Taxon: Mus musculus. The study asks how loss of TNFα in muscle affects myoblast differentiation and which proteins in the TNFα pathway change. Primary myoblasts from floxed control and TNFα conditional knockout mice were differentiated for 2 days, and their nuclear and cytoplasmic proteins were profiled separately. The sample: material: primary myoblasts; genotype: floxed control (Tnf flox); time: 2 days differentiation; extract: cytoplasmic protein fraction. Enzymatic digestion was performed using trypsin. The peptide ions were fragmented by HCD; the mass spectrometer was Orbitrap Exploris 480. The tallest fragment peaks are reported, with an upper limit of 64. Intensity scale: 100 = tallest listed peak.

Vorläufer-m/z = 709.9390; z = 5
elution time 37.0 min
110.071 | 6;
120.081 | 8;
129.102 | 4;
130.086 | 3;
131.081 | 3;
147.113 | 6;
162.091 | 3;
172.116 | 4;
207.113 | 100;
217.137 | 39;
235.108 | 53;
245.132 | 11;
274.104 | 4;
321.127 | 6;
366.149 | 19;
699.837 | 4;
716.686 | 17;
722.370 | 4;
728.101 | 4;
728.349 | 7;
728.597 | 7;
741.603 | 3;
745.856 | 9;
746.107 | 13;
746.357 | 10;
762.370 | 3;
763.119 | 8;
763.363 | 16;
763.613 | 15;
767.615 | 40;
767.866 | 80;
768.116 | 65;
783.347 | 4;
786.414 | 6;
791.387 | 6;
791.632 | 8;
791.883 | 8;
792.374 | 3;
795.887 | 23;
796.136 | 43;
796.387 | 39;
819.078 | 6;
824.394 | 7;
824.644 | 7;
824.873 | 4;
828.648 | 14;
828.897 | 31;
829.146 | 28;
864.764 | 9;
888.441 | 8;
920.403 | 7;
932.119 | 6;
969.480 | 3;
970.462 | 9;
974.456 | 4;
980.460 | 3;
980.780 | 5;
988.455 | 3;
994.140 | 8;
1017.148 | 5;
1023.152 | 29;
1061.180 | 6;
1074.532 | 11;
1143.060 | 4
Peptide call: SFMISADMAHAVHPNYSDKHEENHRPLFHK
Conf.: very likely
Mods: none | Error: +1.9 ppm | Explained intensity: 35%
Explained peaks:
110.071 | 6 "imm(H)";
120.081 | 8 "imm(F)";
129.102 | 4 "y1-H2O";
130.086 | 3 "y1-NH3";
131.081 | 3 "n/a";
147.113 | 6 "y1";
162.091 | 3 "n/a";
172.116 | 4 "n/a";
207.113 | 100 "a2";
217.137 | 39 "n/a";
235.108 | 53 "b2";
245.132 | 11 "n/a";
274.104 | 4 "SAD internal";
321.127 | 6 "n/a";
366.149 | 19 "b3";
699.837 | 4 "n/a";
716.686 | 17 "y17^3";
722.370 | 4 "y11^2";
728.101 | 4 "n/a";
728.349 | 7 "n/a";
728.597 | 7 "n/a";
741.603 | 3 "n/a";
745.856 | 9 "n/a";
746.107 | 13 "n/a";
746.357 | 10 "n/a";
762.370 | 3 "y18^3";
763.119 | 8 "n/a";
763.363 | 16 "n/a";
763.613 | 15 "n/a";
767.615 | 40 "n/a";
767.866 | 80 "n/a";
768.116 | 65 "n/a";
783.347 | 4 "n/a";
786.414 | 6 "y12^2";
791.387 | 6 "n/a";
791.632 | 8 "n/a";
791.883 | 8 "n/a";
792.374 | 3 "n/a";
795.887 | 23 "n/a";
796.136 | 43 "n/a";
796.387 | 39 "n/a";
819.078 | 6 "y20^3";
824.394 | 7 "n/a";
824.644 | 7 "n/a";
824.873 | 4 "n/a";
828.648 | 14 "n/a";
828.897 | 31 "n/a";
829.146 | 28 "n/a";
864.764 | 9 "y21^3";
888.441 | 8 "y22^3";
920.403 | 7 "n/a";
932.119 | 6 "y23^3";
969.480 | 3 "n/a";
970.462 | 9 "y24^3";
974.456 | 4 "n/a";
980.460 | 3 "n/a";
980.780 | 5 "n/a";
988.455 | 3 "n/a";
994.140 | 8 "y25^3";
1017.148 | 5 "n/a";
1023.152 | 29 "y26^3";
1061.180 | 6 "n/a";
1074.532 | 11 "y17^2";
1143.060 | 4 "y18^2"